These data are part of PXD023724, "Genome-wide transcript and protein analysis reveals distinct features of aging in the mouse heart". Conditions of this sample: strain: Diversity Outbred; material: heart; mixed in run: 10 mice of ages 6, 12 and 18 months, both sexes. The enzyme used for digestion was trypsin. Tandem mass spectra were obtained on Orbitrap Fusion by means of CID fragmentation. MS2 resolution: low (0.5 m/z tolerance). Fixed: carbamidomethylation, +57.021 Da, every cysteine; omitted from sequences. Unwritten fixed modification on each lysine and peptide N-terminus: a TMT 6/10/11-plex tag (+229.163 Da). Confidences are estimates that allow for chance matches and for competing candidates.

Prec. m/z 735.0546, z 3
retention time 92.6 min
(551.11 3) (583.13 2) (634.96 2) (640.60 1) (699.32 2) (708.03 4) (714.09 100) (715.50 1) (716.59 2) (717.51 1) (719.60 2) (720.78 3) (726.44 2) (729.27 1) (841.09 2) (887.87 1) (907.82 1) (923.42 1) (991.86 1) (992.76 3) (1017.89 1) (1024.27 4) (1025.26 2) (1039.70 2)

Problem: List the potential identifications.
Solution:
  EAFSLFDRTPTGEM(+15.99)K (prob. 95%)

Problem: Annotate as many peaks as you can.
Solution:
y8++ 583.13
y10++ 714.09

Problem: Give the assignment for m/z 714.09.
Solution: m/z 714.09 is y10++: the last 10 residues (FDRTPTGEMK), charge 2+.

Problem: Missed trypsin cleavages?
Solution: The number of missed sites is 1: after R8.

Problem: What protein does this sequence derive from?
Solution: Myosin light chain 4 (Myl4, P09541), residues 54 to 68.